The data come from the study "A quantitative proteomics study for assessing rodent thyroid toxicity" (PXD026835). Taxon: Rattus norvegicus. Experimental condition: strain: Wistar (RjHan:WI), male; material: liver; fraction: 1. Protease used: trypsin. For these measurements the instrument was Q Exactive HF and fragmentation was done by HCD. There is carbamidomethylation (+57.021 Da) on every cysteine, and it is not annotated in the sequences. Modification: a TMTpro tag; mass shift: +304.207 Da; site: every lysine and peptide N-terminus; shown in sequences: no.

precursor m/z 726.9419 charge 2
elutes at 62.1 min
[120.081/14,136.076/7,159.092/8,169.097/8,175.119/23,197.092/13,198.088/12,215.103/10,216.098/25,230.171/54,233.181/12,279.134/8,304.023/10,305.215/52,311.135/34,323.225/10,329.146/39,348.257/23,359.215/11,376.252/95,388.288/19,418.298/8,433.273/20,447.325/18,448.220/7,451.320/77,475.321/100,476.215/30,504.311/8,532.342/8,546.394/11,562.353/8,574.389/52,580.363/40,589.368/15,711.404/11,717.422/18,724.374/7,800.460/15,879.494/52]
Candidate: AVVPAMEK
P(correct): 0.99
Modified residues: only the fixed ones | Molecular formula: C53[13C]14H115N11[15N]4O17S | Theoretical neutral mass: 1451.8667 Da | Intensity explained: 55%
Ions assigned:
mz,ion
169.097,int. PA
305.215,intact tag
348.257,a1+
376.252,b1+
447.325,a2+
451.320,y1+
475.321,b2+
546.394,a3+
562.353,y2-H2O+
574.389,b3+
580.363,y2+
711.404,y3+
879.494,y5+